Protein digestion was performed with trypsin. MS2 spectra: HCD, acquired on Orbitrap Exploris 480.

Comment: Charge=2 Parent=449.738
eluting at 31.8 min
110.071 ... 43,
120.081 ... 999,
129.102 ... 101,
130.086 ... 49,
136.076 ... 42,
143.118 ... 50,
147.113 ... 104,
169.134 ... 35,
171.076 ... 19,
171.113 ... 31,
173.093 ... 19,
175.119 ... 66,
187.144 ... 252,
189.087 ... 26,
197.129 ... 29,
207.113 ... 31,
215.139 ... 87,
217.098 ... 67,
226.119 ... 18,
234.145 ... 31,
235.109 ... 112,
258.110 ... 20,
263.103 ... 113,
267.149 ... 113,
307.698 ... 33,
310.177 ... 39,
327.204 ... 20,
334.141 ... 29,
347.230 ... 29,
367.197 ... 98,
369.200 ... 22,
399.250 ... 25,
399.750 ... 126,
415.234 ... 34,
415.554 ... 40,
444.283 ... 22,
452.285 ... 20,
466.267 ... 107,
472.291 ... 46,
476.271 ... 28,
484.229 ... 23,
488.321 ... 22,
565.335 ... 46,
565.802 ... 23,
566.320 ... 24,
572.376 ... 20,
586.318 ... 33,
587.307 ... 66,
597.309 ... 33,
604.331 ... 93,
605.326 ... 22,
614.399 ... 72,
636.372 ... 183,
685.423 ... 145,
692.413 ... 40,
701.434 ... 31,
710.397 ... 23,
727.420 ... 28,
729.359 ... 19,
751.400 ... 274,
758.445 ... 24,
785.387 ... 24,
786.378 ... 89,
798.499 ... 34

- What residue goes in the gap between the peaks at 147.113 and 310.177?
  For a gap of 163.064, the match is tyrosine (Y), with residue mass 163.063.

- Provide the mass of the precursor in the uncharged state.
  897.461 Da, from (m/z − 1.00728) × 2.

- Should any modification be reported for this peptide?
  None.

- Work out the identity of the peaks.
  147.113: y1, 310.177: y2, 367.197: y3, 466.267: y4, 565.335: y5, 636.372: y6, 751.400: y7, 263.103: b2, 334.141: b3, 129.102: y1-18, 130.086: y1-17, 235.109: a2, 143.118: int. AV-28, 171.113: int. AV, 327.204: int. AVVG, 120.081: imm(F), 136.076: imm(Y)

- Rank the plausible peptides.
  FDAVVGYK (confident)
Looks chimeric with: SEDC(cam)FILDHGR (3+, m/z 450.20): 175.119: y1, 369.200: y3, 484.229: y4, 597.309: y5, 710.397: y6